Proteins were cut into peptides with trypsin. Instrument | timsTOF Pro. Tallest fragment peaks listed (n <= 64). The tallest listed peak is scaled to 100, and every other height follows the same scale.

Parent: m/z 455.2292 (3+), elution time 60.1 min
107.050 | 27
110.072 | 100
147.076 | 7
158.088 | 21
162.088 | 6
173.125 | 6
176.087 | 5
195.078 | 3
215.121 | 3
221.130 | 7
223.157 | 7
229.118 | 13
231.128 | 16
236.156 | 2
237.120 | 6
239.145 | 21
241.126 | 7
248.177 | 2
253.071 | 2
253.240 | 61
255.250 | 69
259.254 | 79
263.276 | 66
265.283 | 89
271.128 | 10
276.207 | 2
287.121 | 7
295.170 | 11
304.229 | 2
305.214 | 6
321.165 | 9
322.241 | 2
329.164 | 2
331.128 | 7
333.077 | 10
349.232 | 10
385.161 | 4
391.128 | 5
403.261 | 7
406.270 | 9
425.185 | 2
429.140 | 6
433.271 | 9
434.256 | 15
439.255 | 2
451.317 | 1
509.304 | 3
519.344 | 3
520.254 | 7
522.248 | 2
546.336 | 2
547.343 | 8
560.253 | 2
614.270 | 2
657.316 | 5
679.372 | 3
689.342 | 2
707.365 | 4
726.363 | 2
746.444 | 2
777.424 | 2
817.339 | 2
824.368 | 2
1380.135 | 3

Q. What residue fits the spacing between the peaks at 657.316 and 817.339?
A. A residue mass of 160.031, that of cysteine (C) with carbamidomethylation, matches the observed gap of 160.023.

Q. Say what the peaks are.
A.
- y4, 520.254
- y5 +H, 657.316
- y5^2, 329.164
- y6 +C[+57.0215], 817.339
- b1 +[+304.2071]-E, 434.256
- b2 +I, 547.343
- b3 +C[+57.0215], 707.365
- a1, 406.270
- a2, 519.344
- a3, 679.372
- immonium H, 110.072
- tag ion, 305.214

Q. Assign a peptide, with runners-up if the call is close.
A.
1) [+304.2071]-EIC[+57.0215]HMVDR	90%

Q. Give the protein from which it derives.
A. 1-acylglycerol-3-phosphate O-acyltransferase ABHD5 (H671_4g12878, A0A061I386), residues 481 to 488 (other genes whose proteins hold it: 4).

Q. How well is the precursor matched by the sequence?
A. theoretical_mz=455.2309; error=-3.7 ppm.

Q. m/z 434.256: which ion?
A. The signal at m/z 434.256 is annotated b1: the first residue (E), charge 1+.